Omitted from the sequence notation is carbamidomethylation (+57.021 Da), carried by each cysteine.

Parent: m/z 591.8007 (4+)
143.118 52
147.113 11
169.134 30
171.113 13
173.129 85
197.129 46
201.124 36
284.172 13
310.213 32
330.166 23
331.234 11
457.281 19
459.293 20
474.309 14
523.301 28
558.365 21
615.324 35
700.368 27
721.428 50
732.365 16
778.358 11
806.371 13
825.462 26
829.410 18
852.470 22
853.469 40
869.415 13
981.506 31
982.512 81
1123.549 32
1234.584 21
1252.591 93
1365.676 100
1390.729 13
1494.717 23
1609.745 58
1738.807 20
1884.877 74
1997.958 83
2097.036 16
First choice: GIPVIFQDELEERGEEPAAHK
Confidence: near certain
Could also be: none
Modified residues: none; Error: -0.9 ppm; Cleavages seen: 12 of 20; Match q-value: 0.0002
Peak assignments:
143.118: a2
147.113: y1
169.134: internal PV-CO
171.113: b2
197.129: internal PV
284.172: y2
310.213: internal IPV
457.281: internal PVIF
523.301: y5
700.368: internal PVIFQD
852.470: b8-H2O
981.506: b9-H2O
1123.549: y10
1234.584: y11-H2O
1252.591: y11
1365.676: y12
1494.717: y13
1609.745: y14
1884.877: y16
1997.958: y17
2097.036: y18

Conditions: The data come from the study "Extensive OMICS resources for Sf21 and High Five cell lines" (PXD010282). Organisms in this study: Spodoptera frugiperda and Trichoplusia ni. The proteins underwent trypsin digestion. Note that fragments of known charge are reported as if singly charged.